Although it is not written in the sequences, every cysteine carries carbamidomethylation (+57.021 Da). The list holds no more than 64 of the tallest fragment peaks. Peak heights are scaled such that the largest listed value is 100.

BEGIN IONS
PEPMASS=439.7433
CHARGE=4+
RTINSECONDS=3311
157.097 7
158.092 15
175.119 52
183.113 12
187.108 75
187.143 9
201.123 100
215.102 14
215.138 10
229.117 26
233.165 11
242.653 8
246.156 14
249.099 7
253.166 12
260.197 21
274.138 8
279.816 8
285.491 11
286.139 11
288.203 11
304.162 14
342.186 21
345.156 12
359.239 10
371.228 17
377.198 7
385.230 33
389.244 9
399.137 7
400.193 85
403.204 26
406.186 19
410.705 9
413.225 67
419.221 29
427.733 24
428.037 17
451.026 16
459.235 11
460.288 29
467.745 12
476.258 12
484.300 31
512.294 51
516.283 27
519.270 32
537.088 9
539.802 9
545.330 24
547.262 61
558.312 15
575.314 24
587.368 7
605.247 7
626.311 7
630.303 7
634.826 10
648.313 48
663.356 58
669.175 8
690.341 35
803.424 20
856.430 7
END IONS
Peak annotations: 260.20 y2 +LK, 389.24 y3 +E, 545.33 y5 +GV, 558.31 y10 2+, 427.73 b7 2+, 285.49 b7 3+, 476.26 b8 2+ +P, 634.83 b11 2+ +PYG, 371.23 y3-H2O, 253.17 b2-NH3, 419.22 b7-NH3 2+, 467.75 b8-NH3 2+, 626.31 b11-NH3 2+
Proposed peptide: LRENQGRPPYGVELK
Confidence in the match: 0.90
Error: +0.8 ppm
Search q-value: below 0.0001
Precursor neutral mass: 1754.944 Da
Order not fixed by the main ion series: L1-Q5, G6-R7, P9-Y10, L14-K15
Another precursor seems to contribute: RGQAVLDDTALR, charge 3, m/z 438.91; its peaks: 175.12 y1, 288.20 y2, 342.19 b3, 359.24 y3, 413.23 b4, 460.29 y4, 512.29 b5, 575.31 y5, 690.34 y6, 803.42 y7

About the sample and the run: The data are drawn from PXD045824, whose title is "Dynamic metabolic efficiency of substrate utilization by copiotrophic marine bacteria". The study's record names Alteromonas macleodii and Ruegeria pomeroyi DSS-3. Digestion enzyme: trypsin. Mass spectrometer: Orbitrap Fusion.